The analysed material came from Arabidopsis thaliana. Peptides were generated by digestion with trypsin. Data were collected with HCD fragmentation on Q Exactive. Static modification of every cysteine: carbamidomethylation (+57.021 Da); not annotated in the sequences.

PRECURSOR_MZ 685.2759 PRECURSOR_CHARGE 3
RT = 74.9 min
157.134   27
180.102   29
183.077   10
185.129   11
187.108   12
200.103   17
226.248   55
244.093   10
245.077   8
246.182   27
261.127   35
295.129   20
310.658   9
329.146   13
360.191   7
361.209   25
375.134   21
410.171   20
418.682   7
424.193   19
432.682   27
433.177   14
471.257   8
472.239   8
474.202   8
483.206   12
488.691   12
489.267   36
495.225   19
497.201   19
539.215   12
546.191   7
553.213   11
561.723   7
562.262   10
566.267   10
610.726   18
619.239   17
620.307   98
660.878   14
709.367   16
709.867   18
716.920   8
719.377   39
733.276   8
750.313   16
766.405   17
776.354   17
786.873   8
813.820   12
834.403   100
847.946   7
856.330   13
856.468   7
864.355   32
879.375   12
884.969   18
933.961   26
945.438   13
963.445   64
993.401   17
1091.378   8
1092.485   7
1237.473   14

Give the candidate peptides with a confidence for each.
LM(ox)YAAS(ph)DNEEDVMQDVK
Chance of being right: 99%

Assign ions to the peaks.
y2 (246.182), y3 (361.209), y4 (489.267), y5 (620.307), y5^2 (310.658), y6 (719.377), y6^2 (360.191), y7 (834.403), y8 (963.445), y9 (1092.485), b2 (261.127), b3 (424.193), b4 (495.225), b5 (566.267), b9 (1091.378), y4-18 (471.257), y4-17 (472.239), y8-18 (945.438), b7-98 (750.313), b8-98 (864.355), b9-98 (993.401), b11-98 (1237.473), int(NE) (244.093), int(ED) (245.077), int(MQD) (375.134), int(DVMQ) (474.202)

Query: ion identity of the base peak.
Ion y7 is the peak at m/z 834.403: the last 7 residues (DVMQDVK), charge 1+.

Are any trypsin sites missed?
No.

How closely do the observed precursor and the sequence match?
A theoretical m/z of 685.2759 puts the error at +0.1 ppm.

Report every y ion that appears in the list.
y2, y3, y4, y5, y6, y7, y8 and y9.